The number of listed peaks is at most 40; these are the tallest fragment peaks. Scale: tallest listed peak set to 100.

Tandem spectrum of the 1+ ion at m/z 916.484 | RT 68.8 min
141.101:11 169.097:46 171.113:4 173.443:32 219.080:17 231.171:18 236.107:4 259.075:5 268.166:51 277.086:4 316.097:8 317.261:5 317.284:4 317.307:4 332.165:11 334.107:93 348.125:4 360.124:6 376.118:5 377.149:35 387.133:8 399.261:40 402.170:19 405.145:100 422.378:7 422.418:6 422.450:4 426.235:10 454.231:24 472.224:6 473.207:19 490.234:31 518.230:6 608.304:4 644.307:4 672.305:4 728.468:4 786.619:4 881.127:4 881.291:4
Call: GEM[+15.9949]AIPAVI
Posterior probability: 0.98
Other contenders: none in contention
Chemical formula: C40H69N9O13S
Theoretical neutral mass: 915.4736 Da
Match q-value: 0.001
Precursor neutral mass: 915.477 Da
Order not fixed by the main ion series: G1-M3, P6-A7, V8-I9
Interpreted peaks:
231.171 → y2+
268.166 → internal PAV
332.165 → internal M[+15.9949]AI
334.107 → b3+
348.125 → internal EM[+15.9949]A
377.149 → a4+
387.133 → b4-H2O+
399.261 → y4+
405.145 → b4+
454.231 → b5-CH4SO+
490.234 → a5+
518.230 → b5+

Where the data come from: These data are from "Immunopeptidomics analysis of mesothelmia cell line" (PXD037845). Sampled organism(s): Homo sapiens. Undigested sample; no protease applied. The peptides were measured on Orbitrap Fusion.